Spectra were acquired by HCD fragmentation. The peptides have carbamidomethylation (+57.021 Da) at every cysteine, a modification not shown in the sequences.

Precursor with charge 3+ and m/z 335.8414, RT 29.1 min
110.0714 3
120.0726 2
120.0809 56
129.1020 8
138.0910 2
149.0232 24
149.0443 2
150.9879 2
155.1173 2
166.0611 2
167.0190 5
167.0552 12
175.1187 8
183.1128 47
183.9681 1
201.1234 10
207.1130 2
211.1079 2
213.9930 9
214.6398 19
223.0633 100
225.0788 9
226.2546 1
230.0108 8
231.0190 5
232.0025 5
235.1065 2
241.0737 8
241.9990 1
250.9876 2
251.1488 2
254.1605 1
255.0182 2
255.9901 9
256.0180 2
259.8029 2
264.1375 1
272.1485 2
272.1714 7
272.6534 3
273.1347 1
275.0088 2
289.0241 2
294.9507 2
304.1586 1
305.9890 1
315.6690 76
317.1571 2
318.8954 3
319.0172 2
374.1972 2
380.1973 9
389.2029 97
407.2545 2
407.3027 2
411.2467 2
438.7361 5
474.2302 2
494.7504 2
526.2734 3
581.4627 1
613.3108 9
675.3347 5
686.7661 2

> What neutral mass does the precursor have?
The expression (m/z − 1.00728) × 3 evaluates to 1004.502 Da.

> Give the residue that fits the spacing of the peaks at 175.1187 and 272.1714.
They sit 97.0527 apart, and that matches proline (P) (residue mass 97.0528).

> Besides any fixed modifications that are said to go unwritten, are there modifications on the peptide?
No, there is none to report.

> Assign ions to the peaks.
{"y1 +R": 175.1187, "y2 +P": 272.1714, "y3++ +R": 214.6398, "y5++ +SD": 315.6690, "y6++ +F": 389.2029, "y6+++": 259.8029, "y7++ +V": 438.7361, "y2-H2O": 254.1605, "y3-NH3": 411.2467, "y4-NH3": 526.2734, "y6-H2O++": 380.1973, "b2-H2O": 211.1079, "a2": 201.1234, "internal FS-CO": 207.1130, "internal FS": 235.1065, "imm. F": 120.0809}

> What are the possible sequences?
{"EVFSDRPR": "99%"}